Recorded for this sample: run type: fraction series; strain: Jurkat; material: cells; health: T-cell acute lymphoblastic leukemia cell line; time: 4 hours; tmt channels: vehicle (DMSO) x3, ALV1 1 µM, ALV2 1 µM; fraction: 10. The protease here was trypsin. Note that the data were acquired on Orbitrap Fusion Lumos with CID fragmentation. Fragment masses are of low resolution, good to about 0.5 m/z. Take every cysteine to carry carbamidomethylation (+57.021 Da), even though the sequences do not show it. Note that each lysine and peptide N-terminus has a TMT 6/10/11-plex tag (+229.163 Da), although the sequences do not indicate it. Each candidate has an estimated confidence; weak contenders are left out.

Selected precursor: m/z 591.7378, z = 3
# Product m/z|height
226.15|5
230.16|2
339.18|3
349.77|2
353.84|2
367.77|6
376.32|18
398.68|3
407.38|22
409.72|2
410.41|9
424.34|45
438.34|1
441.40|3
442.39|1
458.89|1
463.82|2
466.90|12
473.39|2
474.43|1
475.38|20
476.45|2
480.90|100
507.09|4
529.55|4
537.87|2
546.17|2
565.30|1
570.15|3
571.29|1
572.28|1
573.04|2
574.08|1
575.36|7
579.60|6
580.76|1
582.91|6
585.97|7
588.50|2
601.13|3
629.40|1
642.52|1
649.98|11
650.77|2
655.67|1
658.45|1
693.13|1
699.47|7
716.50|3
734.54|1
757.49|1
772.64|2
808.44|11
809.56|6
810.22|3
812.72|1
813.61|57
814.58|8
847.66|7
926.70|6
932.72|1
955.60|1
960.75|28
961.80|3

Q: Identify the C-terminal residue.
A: Lysine [K].

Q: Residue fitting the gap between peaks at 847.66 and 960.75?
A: Measured gap 113.09 versus residue mass 113.08: a match to leucine or isoleucine (L/I).

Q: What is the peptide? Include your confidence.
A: KFIIPQIVK
Conf.: 0.99

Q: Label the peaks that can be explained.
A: 367.77 -> b2++, 376.32 -> y1, 407.38 -> y5++, 424.34 -> b3++, 475.38 -> y2, 476.45 -> y2 isotope, 480.90 -> b4++, 529.55 -> b5++, 649.98 -> b7++, 813.61 -> y5, 814.58 -> y5 isotope, 847.66 -> b3, 926.70 -> y6, 960.75 -> b4, 961.80 -> b4 isotope

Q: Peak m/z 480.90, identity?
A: What appears at m/z 480.90 is b4++, namely the first 4 residues (KFII), charge 2+.

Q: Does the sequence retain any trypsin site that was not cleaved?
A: Yes; the enzyme missed 1, after K1.